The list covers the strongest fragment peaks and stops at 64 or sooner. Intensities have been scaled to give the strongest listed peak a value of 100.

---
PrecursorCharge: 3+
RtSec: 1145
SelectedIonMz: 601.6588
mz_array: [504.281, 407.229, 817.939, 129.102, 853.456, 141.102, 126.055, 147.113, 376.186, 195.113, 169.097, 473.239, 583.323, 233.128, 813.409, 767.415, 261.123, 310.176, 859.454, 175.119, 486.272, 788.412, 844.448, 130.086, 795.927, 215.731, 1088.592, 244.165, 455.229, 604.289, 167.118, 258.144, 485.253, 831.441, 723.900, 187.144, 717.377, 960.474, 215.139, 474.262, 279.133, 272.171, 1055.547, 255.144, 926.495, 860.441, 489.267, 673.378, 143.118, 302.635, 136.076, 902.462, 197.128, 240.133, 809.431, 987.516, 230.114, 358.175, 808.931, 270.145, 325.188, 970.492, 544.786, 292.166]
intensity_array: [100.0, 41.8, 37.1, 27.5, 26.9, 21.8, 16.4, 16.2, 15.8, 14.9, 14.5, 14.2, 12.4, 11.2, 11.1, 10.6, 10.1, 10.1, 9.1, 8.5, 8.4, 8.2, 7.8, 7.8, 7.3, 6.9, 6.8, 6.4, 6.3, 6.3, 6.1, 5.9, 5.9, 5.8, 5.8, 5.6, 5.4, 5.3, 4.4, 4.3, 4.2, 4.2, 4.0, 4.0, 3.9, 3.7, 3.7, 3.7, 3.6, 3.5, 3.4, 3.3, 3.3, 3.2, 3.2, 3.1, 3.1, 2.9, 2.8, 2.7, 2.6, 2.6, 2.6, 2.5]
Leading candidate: PATSTTRPTTTTITTPR - 0.99
Error: +0.7 ppm; Backbone bonds with an ion: 9 of 16; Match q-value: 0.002; From protein: Microtubule associated protein 1S (EmuJ_000346700, A0A068XZZ3); Position in protein: 572-588; Organism: Echinococcus multilocularis; Stretches of unproven order: T6-R7, P8-I13
Fragment matches: 141.102 a2, 169.097 b2, 175.119 y1, 255.144 y2-NH3, 270.145 b3, 272.171 y2, 474.262 y4, 673.378 y12++, 723.900 y13++, 767.415 y14++, 808.931 y15-H2O++, 809.431 y15-NH3++, 817.939 y15++, 844.448 y16-H2O++, 853.456 y16++, 1088.592 y10

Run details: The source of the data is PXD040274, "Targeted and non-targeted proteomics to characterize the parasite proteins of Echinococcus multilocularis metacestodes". Organism of origin: Echinococcus multilocularis. Vesicle tissue lysed in 8 M urea, reduced, alkylated, short SDS-PAGE, lane cut into five slices, in-gel trypsin digestion; nanoLC C18 40-min gradient on Q Exactive, data-dependent top-10 label-free acquisition. Sample details: material: metacestode vesicle tissue; method: nanoLC C18, Q Exactive, data-dependent label-free. Proteins were proteolysed with trypsin. These are HCD spectra.